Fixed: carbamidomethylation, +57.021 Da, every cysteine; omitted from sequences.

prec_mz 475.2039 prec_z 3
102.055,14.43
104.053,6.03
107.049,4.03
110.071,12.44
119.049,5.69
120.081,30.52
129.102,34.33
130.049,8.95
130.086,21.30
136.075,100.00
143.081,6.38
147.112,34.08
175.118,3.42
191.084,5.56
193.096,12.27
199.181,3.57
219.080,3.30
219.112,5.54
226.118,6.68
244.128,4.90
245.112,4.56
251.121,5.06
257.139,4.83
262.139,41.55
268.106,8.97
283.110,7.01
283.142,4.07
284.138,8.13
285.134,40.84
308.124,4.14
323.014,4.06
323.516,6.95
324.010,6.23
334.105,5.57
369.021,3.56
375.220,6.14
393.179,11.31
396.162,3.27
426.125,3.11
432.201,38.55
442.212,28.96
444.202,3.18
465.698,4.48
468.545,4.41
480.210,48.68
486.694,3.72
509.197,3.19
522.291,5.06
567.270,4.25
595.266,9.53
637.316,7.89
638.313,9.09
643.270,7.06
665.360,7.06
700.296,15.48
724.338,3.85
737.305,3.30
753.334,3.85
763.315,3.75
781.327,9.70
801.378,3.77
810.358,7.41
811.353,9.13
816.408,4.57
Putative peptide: FHFYEGYSMDK, probability 99%
Modifications: none; Elemental formula: C67H86N14O19S; Calculated mass: 1422.5914 Da; Explained intensity: 69%; Bonds covered: 9 of 10; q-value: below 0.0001; Measured neutral mass: 1422.590 Da
What each peak is: y1 = 147.112; y2 = 262.139; y3 = 393.179; y4 = 480.210; y5 = 643.270; y6 = 700.296; b2 = 285.134; b3 = 432.201; b4 = 595.266; b6 = 781.327; y1-H2O = 129.102; y1-NH3 = 130.086; y2-H2O = 244.128; y2-NH3 = 245.112; b6-H2O = 763.315; a2 = 257.139; a4 = 567.270; a6 = 753.334; internal-SM-CO = 191.084; internal-SM = 219.080; internal-GYS = 308.124; internal-SMD = 334.105; imm(E) = 102.055; imm(M) = 104.053; imm(H) = 110.071; imm(F) = 120.081; imm(Y) = 136.075

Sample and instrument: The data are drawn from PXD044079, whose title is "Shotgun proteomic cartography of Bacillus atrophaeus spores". The analysed material came from Bacillus atrophaeus ATCC 9372. Conditions of this sample: strain: ATCC 9372; material: spores; extract: SDS-PAGE single band, trypsin digest. Protease for the digest: trypsin. Acquisition was done on Q Exactive HF.